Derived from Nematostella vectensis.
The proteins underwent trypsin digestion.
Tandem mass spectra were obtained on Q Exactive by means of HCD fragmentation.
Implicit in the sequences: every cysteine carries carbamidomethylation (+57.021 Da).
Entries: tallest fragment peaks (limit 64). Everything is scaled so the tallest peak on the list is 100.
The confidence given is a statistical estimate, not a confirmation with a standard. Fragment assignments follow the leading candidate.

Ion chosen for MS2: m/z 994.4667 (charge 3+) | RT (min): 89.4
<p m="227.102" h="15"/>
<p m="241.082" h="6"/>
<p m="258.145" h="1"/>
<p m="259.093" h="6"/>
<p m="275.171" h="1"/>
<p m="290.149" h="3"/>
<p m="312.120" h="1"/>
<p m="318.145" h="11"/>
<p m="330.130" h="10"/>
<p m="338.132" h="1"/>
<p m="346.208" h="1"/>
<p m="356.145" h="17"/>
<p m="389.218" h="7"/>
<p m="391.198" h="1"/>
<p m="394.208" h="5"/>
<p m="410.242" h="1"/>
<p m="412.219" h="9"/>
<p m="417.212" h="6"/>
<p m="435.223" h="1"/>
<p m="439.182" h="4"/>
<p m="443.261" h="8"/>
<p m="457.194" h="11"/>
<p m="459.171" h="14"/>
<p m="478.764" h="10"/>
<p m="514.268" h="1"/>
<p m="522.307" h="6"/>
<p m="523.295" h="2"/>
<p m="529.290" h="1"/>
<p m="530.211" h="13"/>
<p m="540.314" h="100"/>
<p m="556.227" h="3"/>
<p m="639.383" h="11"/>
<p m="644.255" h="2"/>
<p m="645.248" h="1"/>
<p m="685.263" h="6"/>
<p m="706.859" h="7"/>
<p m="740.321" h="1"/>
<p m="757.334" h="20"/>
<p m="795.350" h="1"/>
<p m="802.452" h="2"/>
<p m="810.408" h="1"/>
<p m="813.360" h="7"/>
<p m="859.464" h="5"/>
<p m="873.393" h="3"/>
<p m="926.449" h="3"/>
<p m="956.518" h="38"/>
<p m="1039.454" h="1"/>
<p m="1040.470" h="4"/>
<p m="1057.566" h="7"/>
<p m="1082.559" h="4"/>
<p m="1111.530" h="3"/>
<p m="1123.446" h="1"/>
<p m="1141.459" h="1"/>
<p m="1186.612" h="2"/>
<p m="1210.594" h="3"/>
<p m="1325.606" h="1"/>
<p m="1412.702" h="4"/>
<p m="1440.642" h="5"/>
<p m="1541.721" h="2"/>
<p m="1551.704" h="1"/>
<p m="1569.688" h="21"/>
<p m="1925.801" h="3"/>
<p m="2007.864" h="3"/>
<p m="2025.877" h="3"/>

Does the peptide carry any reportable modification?
Yes, the peptide has acetylation on the N-terminus.

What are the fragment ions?
275.171 y2 +QK, 346.208 y3 +A, 443.261 y4 +P, 540.314 y5 +P, 639.383 y6 +V, 802.452 y7 +Y, 859.464 y8 +G, 956.518 y9 +P, 478.764 y9²⁺, 1057.566 y10 +T, 529.290 y10²⁺, 1186.612 y11 +E, 1412.702 y13 +PE, 706.859 y13²⁺, 259.093 b2 +[Acetyl]-SE, 330.130 b3 +A, 459.171 b4 +E, 530.211 b5 +A, 644.255 b6 +N, 757.334 b7 +L, 1210.594 b11, 1440.642 b13 +DD, 1569.688 b14 +E, 2025.877 b18, 258.145 y2-NH3, 1040.470 y19-NH3²⁺, 241.082 b2-H2O, 312.120 b3-H2O, 2007.864 b18-H2O, 227.102 int. EP, 318.145 int. PGY, 338.132 int. EPE-H2O, 356.145 int. EPE, 394.208 int. PPAQ, 417.212 int. PGYV, 457.194 int. PEET, 514.268 int. PGYVP, 556.227 int. PLDDD, 685.263 int. PLDDDE

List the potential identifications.
[Acetyl]-SEAEANLKPLDDDEPEETPGYVPPAQK
Confidence in the match: very high

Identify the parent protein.
Rho GDP-dissociation inhibitor 3 (NEMVEDRAFT_v1g170702, A7SHH6), residues 2 to 28.

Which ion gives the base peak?
That's y5 at m/z 540.314, in other words the last 5 residues (PPAQK), charge 1+.

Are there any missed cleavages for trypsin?
None were missed.